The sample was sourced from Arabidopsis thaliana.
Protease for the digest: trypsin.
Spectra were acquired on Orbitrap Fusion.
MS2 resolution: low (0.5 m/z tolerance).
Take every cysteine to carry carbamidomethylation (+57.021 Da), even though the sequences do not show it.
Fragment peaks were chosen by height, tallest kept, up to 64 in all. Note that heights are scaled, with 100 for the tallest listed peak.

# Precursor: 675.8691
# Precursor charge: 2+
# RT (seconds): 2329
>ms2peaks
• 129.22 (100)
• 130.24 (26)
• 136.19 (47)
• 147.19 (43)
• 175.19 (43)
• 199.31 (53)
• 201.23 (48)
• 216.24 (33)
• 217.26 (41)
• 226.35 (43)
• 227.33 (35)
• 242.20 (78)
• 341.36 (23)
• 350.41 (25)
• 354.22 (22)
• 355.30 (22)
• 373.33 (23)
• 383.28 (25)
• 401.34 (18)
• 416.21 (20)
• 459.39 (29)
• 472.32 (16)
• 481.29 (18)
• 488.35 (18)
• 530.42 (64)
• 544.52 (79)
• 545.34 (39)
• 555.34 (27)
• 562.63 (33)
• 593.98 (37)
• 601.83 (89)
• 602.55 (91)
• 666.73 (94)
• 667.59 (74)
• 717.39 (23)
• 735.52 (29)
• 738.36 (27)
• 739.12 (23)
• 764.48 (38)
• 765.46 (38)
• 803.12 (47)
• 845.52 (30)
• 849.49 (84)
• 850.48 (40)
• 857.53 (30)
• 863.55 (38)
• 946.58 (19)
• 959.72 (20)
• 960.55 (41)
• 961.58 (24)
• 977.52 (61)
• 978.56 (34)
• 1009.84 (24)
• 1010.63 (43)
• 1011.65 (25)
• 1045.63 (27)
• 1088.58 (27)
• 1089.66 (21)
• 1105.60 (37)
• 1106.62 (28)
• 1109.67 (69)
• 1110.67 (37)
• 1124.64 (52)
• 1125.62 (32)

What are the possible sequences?
IQVM(ox)VTTGGTSLK
Match probability: 0.99

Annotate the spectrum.
y1-H2O at 129.22 | y1 at 147.19 | b2 at 242.20 | b3 at 341.36 | b4 at 488.35 | y11++ at 555.34 | precursor-H2O++ at 666.73 | y8 at 764.48 | y9-H2O at 845.52 | y9 at 863.55 | y10 at 1010.63 | y10 13C at 1011.65 | y11 at 1109.67 | y11 13C at 1110.67